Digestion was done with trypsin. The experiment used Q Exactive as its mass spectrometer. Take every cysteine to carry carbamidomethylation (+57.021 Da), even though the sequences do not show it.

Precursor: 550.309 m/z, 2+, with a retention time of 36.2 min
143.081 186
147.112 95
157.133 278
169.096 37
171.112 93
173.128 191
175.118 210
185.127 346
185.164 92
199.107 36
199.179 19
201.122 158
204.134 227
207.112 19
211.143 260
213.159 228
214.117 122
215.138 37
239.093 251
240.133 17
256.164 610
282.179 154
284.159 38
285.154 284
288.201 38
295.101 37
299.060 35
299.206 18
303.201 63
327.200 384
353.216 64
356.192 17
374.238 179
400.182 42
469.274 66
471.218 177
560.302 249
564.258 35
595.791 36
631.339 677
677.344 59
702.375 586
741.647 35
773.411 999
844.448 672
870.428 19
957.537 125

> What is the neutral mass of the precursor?
Subtract 1.00728 from the m/z and multiply the result by 2: 1098.603 Da.

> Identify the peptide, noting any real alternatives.
AALAAAAADAVGK
Assignment confidence: 0.99

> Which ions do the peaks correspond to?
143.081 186 b2
147.112 95 y1
157.133 278 int AL-CO
169.096 37 unknown
171.112 93 int AV
173.128 191 unknown
175.118 210 unknown
185.127 346 int AL
185.164 92 unknown
199.107 36 unknown
199.179 19 unknown
201.122 158 unknown
204.134 227 y2
207.112 19 unknown
211.143 260 unknown
213.159 228 unknown
214.117 122 int AAA
215.138 37 unknown
239.093 251 unknown
240.133 17 unknown
256.164 610 b3
282.179 154 unknown
284.159 38 unknown
285.154 284 int AAAA
288.201 38 unknown
295.101 37 unknown
299.060 35 unknown
299.206 18 a4
303.201 63 y3
327.200 384 b4
353.216 64 unknown
356.192 17 unknown
374.238 179 y4
400.182 42 unknown
469.274 66 b6
471.218 177 unknown
560.302 249 y6
564.258 35 unknown
595.791 36 unknown
631.339 677 y7
677.344 59 unknown
702.375 586 y8
741.647 35 unknown
773.411 999 y9
844.448 672 y10
870.428 19 unknown
957.537 125 y11

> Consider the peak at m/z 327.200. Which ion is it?
m/z 327.200 is due to b4, that is, the first 4 residues (AALA), charge 1+.

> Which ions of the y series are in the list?
y1, y2, y3, y4, y6, y7, y8, y9, y10 and y11.